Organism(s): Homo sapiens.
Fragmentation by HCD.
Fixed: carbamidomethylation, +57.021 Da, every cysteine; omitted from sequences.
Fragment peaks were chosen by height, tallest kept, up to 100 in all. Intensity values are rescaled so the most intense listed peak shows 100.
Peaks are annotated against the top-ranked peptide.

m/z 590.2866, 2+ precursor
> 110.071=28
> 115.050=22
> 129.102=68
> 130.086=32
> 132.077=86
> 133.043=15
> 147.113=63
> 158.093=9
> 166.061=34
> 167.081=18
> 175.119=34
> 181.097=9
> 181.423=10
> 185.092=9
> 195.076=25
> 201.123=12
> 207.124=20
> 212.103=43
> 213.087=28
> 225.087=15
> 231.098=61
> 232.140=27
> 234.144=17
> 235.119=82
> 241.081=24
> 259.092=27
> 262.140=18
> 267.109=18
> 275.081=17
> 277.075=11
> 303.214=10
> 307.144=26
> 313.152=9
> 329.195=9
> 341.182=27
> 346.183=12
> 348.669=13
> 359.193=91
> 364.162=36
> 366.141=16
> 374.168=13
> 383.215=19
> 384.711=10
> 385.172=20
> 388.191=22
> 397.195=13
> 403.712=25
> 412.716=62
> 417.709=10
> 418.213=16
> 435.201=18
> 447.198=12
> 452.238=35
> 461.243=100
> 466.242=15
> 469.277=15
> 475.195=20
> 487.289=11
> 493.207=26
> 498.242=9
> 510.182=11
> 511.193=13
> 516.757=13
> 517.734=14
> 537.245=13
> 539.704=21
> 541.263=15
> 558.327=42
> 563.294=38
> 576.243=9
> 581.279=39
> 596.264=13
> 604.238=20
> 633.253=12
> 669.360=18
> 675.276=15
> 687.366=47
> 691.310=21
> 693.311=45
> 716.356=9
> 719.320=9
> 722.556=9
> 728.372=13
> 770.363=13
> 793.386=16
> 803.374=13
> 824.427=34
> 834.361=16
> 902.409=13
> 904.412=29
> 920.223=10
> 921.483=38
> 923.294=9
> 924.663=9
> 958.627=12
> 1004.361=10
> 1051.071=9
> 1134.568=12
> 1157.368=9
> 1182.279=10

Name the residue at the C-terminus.
Lysine (K)

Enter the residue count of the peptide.
Residues: 10.

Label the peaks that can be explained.
| m/z | ion |
|---|---|
| 147.113 | y1 |
| 262.140 | y2 |
| 359.193 | y3 |
| 487.289 | y4 |
| 558.327 | y5 |
| 687.366 | y6 |
| 824.427 | y7 |
| 412.716 | y7++ |
| 921.483 | y8 |
| 461.243 | y8++ |
| 259.092 | b2 |
| 493.207 | b4 |
| 129.102 | y1-H2O |
| 130.086 | y1-NH3 |
| 341.182 | y3-H2O |
| 469.277 | y4-H2O |
| 669.360 | y6-H2O |
| 403.712 | y7-H2O++ |
| 452.238 | y8-H2O++ |
| 516.757 | y9-H2O++ |
| 241.081 | b2-H2O |
| 475.195 | b4-H2O |
| 604.238 | b5-H2O |
| 675.276 | b6-H2O |
| 803.374 | b7-H2O |
| 231.098 | a2 |
| 581.279 | prec-H2O++ |
| 185.092 | internal-PD-CO |
| 207.124 | internal-PH-CO |
| 213.087 | internal-PD |
| 235.119 | internal-PH |
| 267.109 | internal-HE |
| 364.162 | internal-EPH |
| 435.201 | internal-PHEA |
| 466.242 | internal-HEAK |
| 563.294 | internal-PHEAK |
| 110.071 | imm(H) |

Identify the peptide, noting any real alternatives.
EEPHEAKPDK (99%)